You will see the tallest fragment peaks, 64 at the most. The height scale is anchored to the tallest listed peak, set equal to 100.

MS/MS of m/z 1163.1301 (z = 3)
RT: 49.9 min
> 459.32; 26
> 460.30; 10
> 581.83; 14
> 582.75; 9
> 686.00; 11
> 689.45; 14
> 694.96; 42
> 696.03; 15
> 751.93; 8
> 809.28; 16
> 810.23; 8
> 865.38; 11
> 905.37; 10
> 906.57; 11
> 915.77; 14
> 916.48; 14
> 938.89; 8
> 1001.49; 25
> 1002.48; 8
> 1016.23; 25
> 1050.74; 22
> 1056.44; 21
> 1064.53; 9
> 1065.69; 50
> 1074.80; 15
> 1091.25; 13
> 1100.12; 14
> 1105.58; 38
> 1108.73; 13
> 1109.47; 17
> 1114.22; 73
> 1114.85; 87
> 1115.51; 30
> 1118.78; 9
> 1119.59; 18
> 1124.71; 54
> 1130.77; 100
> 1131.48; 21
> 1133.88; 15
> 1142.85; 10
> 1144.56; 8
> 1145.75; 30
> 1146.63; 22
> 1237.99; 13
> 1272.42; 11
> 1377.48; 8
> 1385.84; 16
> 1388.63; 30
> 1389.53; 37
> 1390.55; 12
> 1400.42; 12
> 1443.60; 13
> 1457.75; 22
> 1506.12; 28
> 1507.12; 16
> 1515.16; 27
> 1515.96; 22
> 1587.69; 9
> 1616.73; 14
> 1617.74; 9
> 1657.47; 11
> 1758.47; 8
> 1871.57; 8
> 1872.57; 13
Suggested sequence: AEDGTEDS[Phospho]EEEGKAETLGGNPEPC[Carbamidomethyl]SETEPSQK
Assignment confidence: moderate
Could also be: AEDGT[Phospho]EDSEEEGKAETLGGNPEPC[Carbamidomethyl]SETEPSQK - very weak
Taxon: Mus musculus
Precursor neutral mass: 3486.368 Da
Assignments (best match):
> 459.32; 26 y(4)
> 460.30; 10 y(4) 13C
> 581.83; 14 y(10)++
> 582.75; 9 unassigned
> 686.00; 11 unassigned
> 689.45; 14 y(6)
> 694.96; 42 y(12)++
> 696.03; 15 unassigned
> 751.93; 8 y(13)++
> 809.28; 16 y(15)++
> 810.23; 8 unassigned
> 865.38; 11 y(16)++
> 905.37; 10 y(8)
> 906.57; 11 unassigned
> 915.77; 14 unassigned
> 916.48; 14 unassigned
> 938.89; 8 unassigned
> 1001.49; 25 b(20)-H3PO4++
> 1002.48; 8 unassigned
> 1016.23; 25 y(19)++
> 1050.74; 22 b(20)++
> 1056.44; 21 unassigned
> 1064.53; 9 unassigned
> 1065.69; 50 y(9)
> 1074.80; 15 unassigned
> 1091.25; 13 unassigned
> 1100.12; 14 unassigned
> 1105.58; 38 unassigned
> 1108.73; 13 y(21)++
> 1109.47; 17 unassigned
> 1114.22; 73 unassigned
> 1114.85; 87 b(22)-H3PO4++
> 1115.51; 30 a(10)
> 1118.78; 9 unassigned
> 1119.59; 18 unassigned
> 1124.71; 54 unassigned
> 1130.77; 100 prec-H3PO4+++
> 1131.48; 21 unassigned
> 1133.88; 15 unassigned
> 1142.85; 10 unassigned
> 1144.56; 8 y(10)-H2O
> 1145.75; 30 unassigned
> 1146.63; 22 unassigned
> 1237.99; 13 y(23)++
> 1272.42; 11 b(11)
> 1377.48; 8 unassigned
> 1385.84; 16 y(25)++
> 1388.63; 30 y(12)
> 1389.53; 37 unassigned
> 1390.55; 12 unassigned
> 1400.42; 12 b(26)++
> 1443.60; 13 unassigned
> 1457.75; 22 b(13)
> 1506.12; 28 unassigned
> 1507.12; 16 unassigned
> 1515.16; 27 unassigned
> 1515.96; 22 unassigned
> 1587.69; 9 unassigned
> 1616.73; 14 y(15)
> 1617.74; 9 y(15) 13C
> 1657.47; 11 unassigned
> 1758.47; 8 b(16)
> 1871.57; 8 b(17)
> 1872.57; 13 unassigned

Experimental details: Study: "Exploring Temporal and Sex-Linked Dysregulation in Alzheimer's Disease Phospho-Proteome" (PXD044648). Sample organism: Mus musculus. Hippocampus lysed in 2% SDS with protease/phosphatase inhibitors, FASP digestion with LysC/trypsin, C18 desalting, TiO2 phosphopeptide enrichment; 300 ng injected, randomized; NanoAcquity UPLC with Orbitrap Elite LC-MS/MS. Experimental condition: material: hippocampus; time: 9 months of age; extract: TiO2-enriched phosphopeptides. Digestion was done with trypsin. The instrument in this experiment was LTQ Orbitrap Elite; ions were fragmented by CID. Fragments were measured at unit resolution, so match them within 0.5 m/z.